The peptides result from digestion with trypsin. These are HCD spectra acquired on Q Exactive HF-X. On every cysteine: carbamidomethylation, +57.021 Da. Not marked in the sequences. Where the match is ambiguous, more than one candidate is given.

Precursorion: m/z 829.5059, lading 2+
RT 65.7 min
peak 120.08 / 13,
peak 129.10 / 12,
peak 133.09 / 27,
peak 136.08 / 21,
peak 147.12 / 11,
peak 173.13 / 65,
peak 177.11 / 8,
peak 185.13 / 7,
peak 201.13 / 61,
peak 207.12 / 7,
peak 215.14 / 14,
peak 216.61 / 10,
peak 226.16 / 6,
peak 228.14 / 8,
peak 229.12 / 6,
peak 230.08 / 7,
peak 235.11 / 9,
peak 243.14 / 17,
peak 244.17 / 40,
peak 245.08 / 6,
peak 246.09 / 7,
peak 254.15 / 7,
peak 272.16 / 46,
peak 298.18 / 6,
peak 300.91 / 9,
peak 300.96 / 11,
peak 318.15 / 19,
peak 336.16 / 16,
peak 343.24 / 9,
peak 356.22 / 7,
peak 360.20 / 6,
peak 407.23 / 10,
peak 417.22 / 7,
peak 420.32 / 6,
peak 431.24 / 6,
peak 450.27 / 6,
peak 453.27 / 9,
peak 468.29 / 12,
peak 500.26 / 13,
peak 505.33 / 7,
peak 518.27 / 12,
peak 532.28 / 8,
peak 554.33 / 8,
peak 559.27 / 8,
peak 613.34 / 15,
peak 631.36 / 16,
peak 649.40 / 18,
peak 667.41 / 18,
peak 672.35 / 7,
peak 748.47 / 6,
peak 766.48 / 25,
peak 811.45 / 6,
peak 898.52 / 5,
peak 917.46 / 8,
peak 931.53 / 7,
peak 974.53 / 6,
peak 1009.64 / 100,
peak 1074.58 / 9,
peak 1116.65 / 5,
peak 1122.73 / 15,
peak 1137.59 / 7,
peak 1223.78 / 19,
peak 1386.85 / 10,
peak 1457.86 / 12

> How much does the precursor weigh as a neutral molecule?
1656.997 Da, where the mass equals 2 times (m/z − 1.00728).

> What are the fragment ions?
{"y1+": 147.12, "y2+": 244.17, "y3+": 343.24, "y9+": 1009.64, "y9++": 505.33, "y10+": 1122.73, "y11+": 1223.78, "y12+": 1386.85, "b2+": 201.13, "b3+": 272.16, "y1-H2O+": 129.10, "y2-H2O+": 226.16, "b3-H2O+": 254.15, "b4-H2O+": 417.22, "b5-H2O+": 518.27, "b6-H2O+": 631.36, "a2+": 173.13, "int. AY-CO": 207.12, "int. TL": 215.14, "int. AY": 235.11, "int. LE": 243.14, "int. AYT-H2O": 318.15, "int. AYT": 336.16, "int. LLE": 356.22, "int. PLLE": 453.27, "int. PLLET": 554.33, "int. PLLETI": 667.41, "Y immonium": 136.08}

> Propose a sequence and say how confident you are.
1) TVAYTLPLLETIVPK	high